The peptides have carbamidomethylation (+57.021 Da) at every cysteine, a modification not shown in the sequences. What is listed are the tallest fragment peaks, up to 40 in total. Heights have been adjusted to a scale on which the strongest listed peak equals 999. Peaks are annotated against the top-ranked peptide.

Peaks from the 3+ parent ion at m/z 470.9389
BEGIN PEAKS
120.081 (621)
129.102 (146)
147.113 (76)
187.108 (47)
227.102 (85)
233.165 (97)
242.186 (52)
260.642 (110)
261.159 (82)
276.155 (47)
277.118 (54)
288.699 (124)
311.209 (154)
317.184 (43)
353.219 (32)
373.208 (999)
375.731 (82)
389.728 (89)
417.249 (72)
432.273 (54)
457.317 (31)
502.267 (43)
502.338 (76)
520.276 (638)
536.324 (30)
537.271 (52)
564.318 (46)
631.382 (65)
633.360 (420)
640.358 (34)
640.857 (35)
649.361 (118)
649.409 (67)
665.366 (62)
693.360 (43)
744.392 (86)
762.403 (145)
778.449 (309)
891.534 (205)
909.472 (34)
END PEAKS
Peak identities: [(147.113, "y1"), (276.155, "y2"), (373.208, "y3"), (187.108, "y3(2+)"), (520.276, "y4"), (260.642, "y4(2+)"), (633.360, "y5"), (317.184, "y5(2+)"), (762.403, "y6"), (909.472, "y7"), (649.361, "y10(2+)"), (242.186, "b2"), (502.338, "b4"), (649.409, "b5"), (778.449, "b6"), (389.728, "b6(2+)"), (891.534, "b7"), (129.102, "y1-H2O"), (502.267, "y4-H2O"), (744.392, "y6-H2O"), (640.358, "y10-H2O(2+)"), (227.102, "internal-PE"), (233.165, "internal-LF-CO"), (261.159, "internal-LF"), (277.118, "internal-FE"), (536.324, "internal-KLFF"), (537.271, "internal-LFFE"), (120.081, "immonium F"), (640.857, "y10-H2O(2+)+i")]
Candidate: LKLFFELFPEK
Probability correct: 99%
Mods: none
Elemental formula: C72H107N13O16
Mass error: -0.7 ppm
Share of listed intensity explained: 86%
Bonds covered: 9 of 10
Neutral mass: 1409.795 Da
Order not fixed by the main ion series: L3-F4

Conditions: Conditions of this sample: run type: standard. Dissociation method: HCD. Sample: chemically synthesised peptides.